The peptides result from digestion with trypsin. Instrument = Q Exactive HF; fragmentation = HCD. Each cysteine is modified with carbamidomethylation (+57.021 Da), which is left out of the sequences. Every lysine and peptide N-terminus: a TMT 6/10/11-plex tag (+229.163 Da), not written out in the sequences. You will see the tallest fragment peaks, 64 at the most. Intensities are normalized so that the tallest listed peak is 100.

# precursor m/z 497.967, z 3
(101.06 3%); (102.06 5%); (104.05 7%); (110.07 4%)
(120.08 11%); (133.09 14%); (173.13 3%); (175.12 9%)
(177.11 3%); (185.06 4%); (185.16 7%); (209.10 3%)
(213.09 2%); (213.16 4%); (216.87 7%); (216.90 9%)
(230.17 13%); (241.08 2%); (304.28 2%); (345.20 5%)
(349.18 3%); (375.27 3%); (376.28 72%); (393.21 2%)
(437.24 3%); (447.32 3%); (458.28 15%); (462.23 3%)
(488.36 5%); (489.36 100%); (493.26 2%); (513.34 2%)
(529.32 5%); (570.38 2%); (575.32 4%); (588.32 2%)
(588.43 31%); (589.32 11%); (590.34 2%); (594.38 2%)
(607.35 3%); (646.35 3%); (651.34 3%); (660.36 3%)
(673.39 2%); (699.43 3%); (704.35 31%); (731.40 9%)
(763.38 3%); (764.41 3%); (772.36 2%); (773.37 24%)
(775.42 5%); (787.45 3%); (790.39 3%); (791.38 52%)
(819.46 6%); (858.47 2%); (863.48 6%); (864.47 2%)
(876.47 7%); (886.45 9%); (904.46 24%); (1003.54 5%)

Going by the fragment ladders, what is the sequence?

Precursor m/z 497.967, charge 3+, neutral mass 1490.879 Da.

Start at 19.018 (water plus a proton) and follow the y series from the C-terminus:
y1 376.28: +357.26 = K(+229.16)
y2 489.36: +113.08 = L/I
y3 588.43: +99.07 = V
Interval from the last y ion to the full peptide (MH+): 903.46 = a gap, not read here

We read the b series from the N-terminus, starting from a proton (1.007):
b1 345.20: +344.19 = D with the terminal +229.16
b2 458.28: +113.08 = L/I
b3 589.32: +131.04 = M
b4 704.35: +115.03 = D
b5 791.38: +87.03 = S
b6 904.46: +113.08 = L/I
b7 1003.54: +99.08 = V
Last b ion to MH+ minus water: 470.34 = a gap consistent with K(+229.16) + L/I

Sequence matched: DIMDSLVLK (theoretical mass 1490.878 Da). These steps cannot tell L from I.

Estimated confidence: very strong, 99%
Fragment annotation:
- y1, 376.28
- y2, 489.36
- y3, 588.43
- b1, 345.20
- b2, 458.28
- b3, 589.32
- b4, 704.35
- b5, 791.38
- b6, 904.46
- b7, 1003.54
- b5-H2O, 773.37
- b6-H2O, 886.45
- a5, 763.38
- a6, 876.47
- int LV-CO, 185.16
- int LV, 213.16
- M immonium, 104.05
- whole tag, 230.17
Apparently also in the isolation window: LADMALALESAR, charge 3, m/z 497.28; its peaks: y1 175.12, y4 462.23, b3 529.32, y5 575.32, y6 646.35, b4 660.36